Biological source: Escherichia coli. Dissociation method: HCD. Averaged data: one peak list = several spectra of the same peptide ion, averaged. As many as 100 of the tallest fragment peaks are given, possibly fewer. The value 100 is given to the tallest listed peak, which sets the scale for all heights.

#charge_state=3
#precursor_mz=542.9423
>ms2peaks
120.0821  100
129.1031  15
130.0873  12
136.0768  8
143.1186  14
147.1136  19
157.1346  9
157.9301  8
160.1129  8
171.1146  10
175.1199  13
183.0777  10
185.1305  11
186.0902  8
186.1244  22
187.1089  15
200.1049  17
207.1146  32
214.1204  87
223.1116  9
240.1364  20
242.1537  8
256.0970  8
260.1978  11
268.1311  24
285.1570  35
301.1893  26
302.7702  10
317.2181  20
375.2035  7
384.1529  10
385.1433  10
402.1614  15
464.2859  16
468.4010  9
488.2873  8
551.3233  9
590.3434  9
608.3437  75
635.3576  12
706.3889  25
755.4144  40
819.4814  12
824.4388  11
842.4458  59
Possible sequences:
1. [+43.0058]-GLAQGTDVSFGSFGLK (confidence 0.99)
From protein: Large ribosomal subunit protein uL16 (rplP, P0ADY7); Location: 19-34; Organism: Escherichia coli
Annotated peaks:
  120.0821 imm. F
  129.1031 y1-H2O
  130.0873 y1-NH3
  143.1186 int. GL-CO
  147.1136 y1
  157.1346 int. LA-CO
  171.1146 int. GL
  185.1305 int. LA
  186.0902 int. QG
  186.1244 a2
  187.1089 int. VS
  200.1049 int. AQ
  214.1204 b2
  260.1978 y2
  285.1570 b3
  317.2181 y3
  402.1614 int. QGTD
  464.2859 y4
  551.3233 y5
  608.3437 y6
  755.4144 y7
  824.4388 y8-H2O
  842.4458 y8